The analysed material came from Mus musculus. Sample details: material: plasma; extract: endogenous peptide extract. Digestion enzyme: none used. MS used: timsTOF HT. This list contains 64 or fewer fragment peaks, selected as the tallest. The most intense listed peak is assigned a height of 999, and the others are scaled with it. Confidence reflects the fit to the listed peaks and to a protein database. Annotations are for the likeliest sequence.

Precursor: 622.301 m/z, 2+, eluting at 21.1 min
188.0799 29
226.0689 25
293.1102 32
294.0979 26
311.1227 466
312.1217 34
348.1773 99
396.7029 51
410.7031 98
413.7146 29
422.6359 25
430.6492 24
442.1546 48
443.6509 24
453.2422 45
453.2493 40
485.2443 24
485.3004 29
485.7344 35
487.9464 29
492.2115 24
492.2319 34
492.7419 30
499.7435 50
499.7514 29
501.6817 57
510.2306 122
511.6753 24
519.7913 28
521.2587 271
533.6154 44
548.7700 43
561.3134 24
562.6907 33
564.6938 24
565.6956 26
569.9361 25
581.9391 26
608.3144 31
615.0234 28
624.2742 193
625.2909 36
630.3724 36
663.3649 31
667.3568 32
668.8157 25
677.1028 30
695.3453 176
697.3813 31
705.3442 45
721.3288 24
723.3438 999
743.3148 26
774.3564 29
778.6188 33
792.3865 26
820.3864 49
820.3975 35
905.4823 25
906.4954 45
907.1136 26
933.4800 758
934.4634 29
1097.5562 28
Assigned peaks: y2 +YE at 311.1227 | y4 +PI at 521.2587 | b5 at 510.2306 | b6 +N at 624.2742 | b7 +V at 723.3438 | b8 +P at 820.3975 | b8^2 at 410.7031 | b9 +I at 933.4800 | b10^2 +Y at 548.7700 | y2-H2O at 293.1102 | a7 at 695.3453 | a9 at 905.4823
Top hit: DGVTHNVPIYE [99%]
Mods: none
Explained intensity: 65%
Cleavages seen: 6 of 10
Observed mass: 1242.587 Da